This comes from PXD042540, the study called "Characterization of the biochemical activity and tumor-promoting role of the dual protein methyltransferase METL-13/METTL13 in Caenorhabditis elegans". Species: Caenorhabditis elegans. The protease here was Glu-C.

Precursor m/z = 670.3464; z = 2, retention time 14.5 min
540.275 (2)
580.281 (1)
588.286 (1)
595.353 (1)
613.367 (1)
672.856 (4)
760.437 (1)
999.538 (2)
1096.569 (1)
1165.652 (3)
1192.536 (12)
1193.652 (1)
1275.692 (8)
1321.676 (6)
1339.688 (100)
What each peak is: 1096.57 = y9 | 613.37 = b5 | 760.44 = b6 +F | 540.28 = b9^2+ +TM(ox)A | 595.35 = b5-18 | 1339.69 = parent
Call: KDQKLFTM(ox)ALE
Estimated probability: 90%
Alternatives: -
Modifications: oxidation on M8 | Theoretical neutral mass: 1338.6853 Da | Mass error: -5.3 ppm | Share of listed intensity explained: 73% | Bonds covered: 4 of 10 | From protein: Small ribosomal subunit protein mS31 (mrps-31, Q09261)